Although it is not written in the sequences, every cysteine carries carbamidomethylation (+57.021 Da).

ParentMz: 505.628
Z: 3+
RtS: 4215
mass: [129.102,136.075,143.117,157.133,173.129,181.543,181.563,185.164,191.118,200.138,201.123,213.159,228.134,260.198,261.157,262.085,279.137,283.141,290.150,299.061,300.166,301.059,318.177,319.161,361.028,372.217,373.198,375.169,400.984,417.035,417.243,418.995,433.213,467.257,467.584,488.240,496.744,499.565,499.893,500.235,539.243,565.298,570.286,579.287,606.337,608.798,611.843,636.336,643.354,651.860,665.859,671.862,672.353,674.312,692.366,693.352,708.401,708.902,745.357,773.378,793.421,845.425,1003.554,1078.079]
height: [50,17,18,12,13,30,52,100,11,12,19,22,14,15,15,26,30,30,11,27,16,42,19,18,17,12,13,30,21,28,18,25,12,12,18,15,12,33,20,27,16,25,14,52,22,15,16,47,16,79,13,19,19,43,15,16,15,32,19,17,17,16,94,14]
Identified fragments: y4 (579.287) | y4++ (290.150) | y5 (692.366) | y6 (793.421) | y8 (1003.554) | y11++ (651.860) | y12++ (708.401) | b2 (213.159) | a2 (185.164) | internal NGK (300.166)
Interpretation: VINGKPITIFQER (0.99)
Chemical formula: C69H115N19O19
Matched intensity: 27%
Backbone bonds with an ion: 6 of 12
Specificity: one end was not made by the enzyme
Residues whose order the peaks leave open: N3-K5, P6-I7, F10-R13

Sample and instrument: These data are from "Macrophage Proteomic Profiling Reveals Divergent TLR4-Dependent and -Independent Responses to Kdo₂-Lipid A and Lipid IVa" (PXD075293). Species: Mus musculus. The peptides result from digestion with trypsin. For these measurements the instrument was LTQ Orbitrap Elite and fragmentation was done by HCD.